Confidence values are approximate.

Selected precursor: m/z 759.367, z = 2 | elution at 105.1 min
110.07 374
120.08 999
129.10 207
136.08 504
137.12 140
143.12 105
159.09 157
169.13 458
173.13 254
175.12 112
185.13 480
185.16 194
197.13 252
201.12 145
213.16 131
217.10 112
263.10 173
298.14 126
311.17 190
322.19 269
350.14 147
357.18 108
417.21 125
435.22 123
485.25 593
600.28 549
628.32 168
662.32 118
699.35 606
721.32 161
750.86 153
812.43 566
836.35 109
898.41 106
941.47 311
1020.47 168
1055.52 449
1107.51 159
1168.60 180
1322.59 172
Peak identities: y1 (175.12) | y3 (485.25) | y4 (600.28) | y5 (699.35) | y6 (812.43) | y7 (941.47) | y8 (1055.52) | y9 (1168.60) | y10(2+) (628.32) | b2 (263.10) | b3 (350.14) | p-17(2+) (750.86) | internal SL-28 (173.13) | internal LV-28 (185.16) | internal SL (201.12) | internal LV (213.16) | internal LNE (357.18) | Imm-F (120.08) | Imm-Y (136.08)
Assignment: FN[+0.9840]SLNELVDFYR
Posterior probability: 99%
Modifications: deamidation on N2 | Formula: C70H100N16O22 | Calculated mass: 1516.7198 Da | Cleavages seen: 9 of 11 | Protein: GRB2-related adapter protein (GRAP, Q13588) | Position in protein: 125-136 | Protein's organism: Homo sapiens | Neutral mass: 1516.719 Da | Order taken from the database: F1-N2, F10-Y11

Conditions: Sample source (organism): Homo sapiens. The sample: material: formalin-fixed paraffin-embedded tumor tissue; clinical group: diffuse large B-cell lymphoma; mixed: patient tumor and super-SILAC cell line standard; extract: tryptic peptides, strong anion exchange fractionation. Proteins were digested with trypsin. The experiment used HCD for fragmentation.